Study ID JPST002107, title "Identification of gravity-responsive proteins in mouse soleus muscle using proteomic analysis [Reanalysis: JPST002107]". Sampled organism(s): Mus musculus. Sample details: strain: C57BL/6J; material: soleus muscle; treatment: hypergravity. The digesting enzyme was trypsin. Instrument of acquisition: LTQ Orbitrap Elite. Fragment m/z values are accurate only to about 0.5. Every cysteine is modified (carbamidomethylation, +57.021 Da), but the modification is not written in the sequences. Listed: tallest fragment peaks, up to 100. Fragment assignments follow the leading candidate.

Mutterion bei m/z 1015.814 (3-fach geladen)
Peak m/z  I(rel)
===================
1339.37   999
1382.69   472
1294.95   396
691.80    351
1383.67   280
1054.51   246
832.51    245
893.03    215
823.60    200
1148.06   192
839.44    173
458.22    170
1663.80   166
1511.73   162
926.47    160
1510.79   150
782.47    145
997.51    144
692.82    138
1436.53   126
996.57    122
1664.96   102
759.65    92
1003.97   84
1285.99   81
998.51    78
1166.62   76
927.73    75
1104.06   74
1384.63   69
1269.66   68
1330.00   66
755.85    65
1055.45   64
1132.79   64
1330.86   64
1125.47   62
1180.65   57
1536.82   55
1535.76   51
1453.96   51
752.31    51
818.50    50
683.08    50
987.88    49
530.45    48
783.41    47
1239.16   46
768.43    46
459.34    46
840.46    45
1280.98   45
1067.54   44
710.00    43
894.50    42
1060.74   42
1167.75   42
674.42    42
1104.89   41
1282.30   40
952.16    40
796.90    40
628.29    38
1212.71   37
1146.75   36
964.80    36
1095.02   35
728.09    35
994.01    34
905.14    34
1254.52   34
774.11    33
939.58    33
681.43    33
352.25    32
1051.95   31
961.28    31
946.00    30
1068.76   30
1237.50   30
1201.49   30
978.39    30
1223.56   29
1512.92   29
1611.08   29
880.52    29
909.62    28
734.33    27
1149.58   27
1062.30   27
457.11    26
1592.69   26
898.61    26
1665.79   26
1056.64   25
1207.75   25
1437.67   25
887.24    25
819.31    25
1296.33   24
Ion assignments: y4 (458.22); y6 +GL (628.29); y8 +PG (782.47); y9 +G (839.44); y10 +S (926.47); y11 +A (997.51); y12 +G (1054.51); y14 +SA (1212.71); y15 +G (1269.66); y16 +P(ox) (1382.69); y16 2+ (691.80); y18 +GA (1510.79); y18 2+ (755.85); y22 2+ (905.14); y30 2+ (1282.30); y31 3+ +P(ox) (893.03); b9 (752.31); b14 (1237.50); b18 (1535.76); b18 2+ (768.43); b19 +G (1592.69); b20 +A (1663.80); b20 2+ (832.51); b24 2+ (996.57); b27 2+ +GAS (1104.06); b32 2+ (1294.95); b9-H2O (734.33); b20-H2O 2+ (823.60); b32-H2O 2+ or b32-NH3 2+ (1285.99); b17 or b35 2+ (1436.53); y4 isotope (459.34); y8 isotope (783.41); y9 isotope (840.46); y11 isotope (998.51); y12 isotope (1055.45); y16 isotope (1383.67); y18 isotope (1511.73); b18 isotope (1536.82); b20 isotope (1664.96)
Top candidate: GPSGAP(ox)GPDGNKGEAGAVGAP(ox)GSAGASGPGGLPGER (0.65) or GP(ox)SGAPGPDGNKGEAGAVGAP(ox)GSAGASGPGGLPGER (0.05)
Measured neutral mass: 3044.420 Da